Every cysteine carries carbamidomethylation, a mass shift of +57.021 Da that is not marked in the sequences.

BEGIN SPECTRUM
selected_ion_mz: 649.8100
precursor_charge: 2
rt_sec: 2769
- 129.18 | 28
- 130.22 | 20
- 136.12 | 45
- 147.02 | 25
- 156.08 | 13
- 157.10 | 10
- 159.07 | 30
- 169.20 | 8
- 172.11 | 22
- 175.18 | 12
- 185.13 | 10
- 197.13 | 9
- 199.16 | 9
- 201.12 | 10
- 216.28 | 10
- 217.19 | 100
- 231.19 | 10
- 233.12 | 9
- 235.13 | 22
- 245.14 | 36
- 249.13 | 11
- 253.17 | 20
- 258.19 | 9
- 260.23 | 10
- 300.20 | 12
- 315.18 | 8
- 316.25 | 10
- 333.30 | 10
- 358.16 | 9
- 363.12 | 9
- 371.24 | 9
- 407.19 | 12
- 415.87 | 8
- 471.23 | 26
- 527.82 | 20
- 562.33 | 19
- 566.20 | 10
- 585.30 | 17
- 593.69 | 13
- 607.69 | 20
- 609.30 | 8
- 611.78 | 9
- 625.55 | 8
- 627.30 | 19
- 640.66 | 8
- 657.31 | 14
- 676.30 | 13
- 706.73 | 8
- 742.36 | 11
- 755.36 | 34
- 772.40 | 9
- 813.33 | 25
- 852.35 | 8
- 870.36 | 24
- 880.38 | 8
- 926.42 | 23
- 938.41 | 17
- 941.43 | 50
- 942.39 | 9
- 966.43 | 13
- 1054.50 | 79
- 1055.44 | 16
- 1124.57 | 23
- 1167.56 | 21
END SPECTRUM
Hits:
  MLLADQGQSWK with a sodium ion in place of a proton (+21.982 Da); the site is not settled, 90%
From protein: Glutathione S-transferase P (GSTP1, P09211)
What each peak is: 129.18 is y1-H2O, 147.02 is y1, 159.07 is Imm-W, 217.19 is a2, 245.14 is b2, 315.18 is y2-H2O, 333.30 is y2, 358.16 is b3, 471.23 is y8++, 527.82 is y9++, 566.20 is b5, 640.66 is precursor-H2O++, 676.30 is b6-H2O, 852.35 is y7-H2O, 870.36 is y7, 938.41 is a9, 941.43 is y8, 942.39 is y8 isotope, 966.43 is b9, 1054.50 is y9, 1055.44 is y9 isotope, 1167.56 is y10

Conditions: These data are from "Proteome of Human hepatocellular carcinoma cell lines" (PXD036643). Sample from Homo sapiens. Conditions of this sample: run type: fraction series; strain: HCCLM3; material: cultured cells; health: hepatocellular carcinoma; medium: DMEM with 10% fetal bovine serum; extract: whole-cell lysate tryptic peptides, high-pH reversed-phase fractionated; fraction: 4. The enzyme used for digestion was trypsin. Mass spectrometer Q Exactive HF, fragmentation HCD. Fragment tolerance: 0.5 m/z.